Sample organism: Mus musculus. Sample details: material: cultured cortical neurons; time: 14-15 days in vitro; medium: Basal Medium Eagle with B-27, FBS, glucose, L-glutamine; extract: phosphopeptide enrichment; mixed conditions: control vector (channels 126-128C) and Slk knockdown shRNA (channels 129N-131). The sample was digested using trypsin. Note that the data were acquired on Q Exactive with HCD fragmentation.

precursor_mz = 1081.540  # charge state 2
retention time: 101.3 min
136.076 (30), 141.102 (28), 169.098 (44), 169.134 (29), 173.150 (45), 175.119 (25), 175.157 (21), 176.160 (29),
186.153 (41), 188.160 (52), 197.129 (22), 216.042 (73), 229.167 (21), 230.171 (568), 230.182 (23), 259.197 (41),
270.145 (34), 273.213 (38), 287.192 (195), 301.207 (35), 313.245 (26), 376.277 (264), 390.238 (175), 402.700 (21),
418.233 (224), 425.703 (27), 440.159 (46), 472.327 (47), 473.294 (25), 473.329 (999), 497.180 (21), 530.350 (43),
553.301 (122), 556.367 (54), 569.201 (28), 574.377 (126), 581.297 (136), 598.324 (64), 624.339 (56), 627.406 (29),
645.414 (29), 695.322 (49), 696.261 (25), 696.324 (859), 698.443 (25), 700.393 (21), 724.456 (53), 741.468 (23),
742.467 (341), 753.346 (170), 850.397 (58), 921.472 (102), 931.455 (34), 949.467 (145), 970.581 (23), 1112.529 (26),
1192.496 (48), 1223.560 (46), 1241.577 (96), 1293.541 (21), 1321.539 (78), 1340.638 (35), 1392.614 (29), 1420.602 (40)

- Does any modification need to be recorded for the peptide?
  Yes, modified as follows: a TMT 6/10/11-plex tag on the N-terminus, phosphorylation on Y8 and a TMT 6/10/11-plex tag on K15.

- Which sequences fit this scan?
  1. [+229.1629]-GMYDGPVY[+79.9663]EVPATPK[+229.1629]	0.99

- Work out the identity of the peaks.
  * 136.076 = immonium Y
* 141.102 = internal-PA-CO
* 169.098 = internal-PA
* 169.134 = internal-PV-CO
* 197.129 = internal-PV
* 216.042 = immonium Y(ph)
* 230.171 = whole tag
* 259.197 = a1
* 270.145 = internal-PAT
* 287.192 = b1
* 376.277 = y1
* 390.238 = a2
* 418.233 = b2
* 440.159 = internal-PVY[+79.9663]
* 473.329 = y2
* 497.180 = internal-GPVY[+79.9663]
* 553.301 = a3
* 556.367 = y3-H2O
* 569.201 = internal-PVY[+79.9663]E
* 574.377 = y3
* 581.297 = b3
* 627.406 = y4-H2O
* 645.414 = y4
* 696.324 = b4
* 724.456 = y5-H2O
* 742.467 = y5
* 753.346 = b5
* 850.397 = b6
* 921.472 = a7
* 931.455 = b7-H2O
* 949.467 = b7
* 970.581 = y7
* 1192.496 = b8
* 1293.541 = a9
* 1321.539 = b9
* 1392.614 = a10
* 1420.602 = b10